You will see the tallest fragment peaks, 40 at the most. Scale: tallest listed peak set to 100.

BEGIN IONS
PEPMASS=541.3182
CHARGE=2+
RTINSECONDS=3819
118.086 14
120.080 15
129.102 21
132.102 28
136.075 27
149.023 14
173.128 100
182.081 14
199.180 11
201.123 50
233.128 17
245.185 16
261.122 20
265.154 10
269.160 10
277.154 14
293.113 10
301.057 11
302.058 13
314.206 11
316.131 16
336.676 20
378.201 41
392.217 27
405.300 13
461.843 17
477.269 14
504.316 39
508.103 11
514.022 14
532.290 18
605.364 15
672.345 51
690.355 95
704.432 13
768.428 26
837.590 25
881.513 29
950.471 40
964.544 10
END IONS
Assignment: SLLYKVPYV
Conf.: confident, 99%
Other contenders: none found
Theoretical neutral mass: 1080.6219 Da | Share of listed intensity explained: 40% | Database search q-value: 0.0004 | Protein match: Amyloid beta precursor like protein 2 (APLP2, Q06481) | Residues: 545-553 | Taxon: Homo sapiens | Observed mass: 1080.622 Da | Order not shown by the fragments: S1-L2, P7-Y8
Fragment matches: 118.086: y1+ | 378.201: y3+ | 768.428: y6+ | 881.513: y7+ | 201.123: b2+ | 314.206: b3+ | 477.269: b4+ | 605.364: b5+ | 704.432: b6+ | 964.544: b8+ | 173.128: a2+ | 504.316: int. LYKV | 136.075: imm. Y

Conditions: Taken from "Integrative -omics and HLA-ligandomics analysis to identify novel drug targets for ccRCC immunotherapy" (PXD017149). The sample was obtained from Homo sapiens. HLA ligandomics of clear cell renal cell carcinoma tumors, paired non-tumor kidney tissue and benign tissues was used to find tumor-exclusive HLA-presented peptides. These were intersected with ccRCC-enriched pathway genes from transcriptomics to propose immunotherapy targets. Protease: none. The instrument in this experiment was LTQ Orbitrap; ions were fragmented by HCD.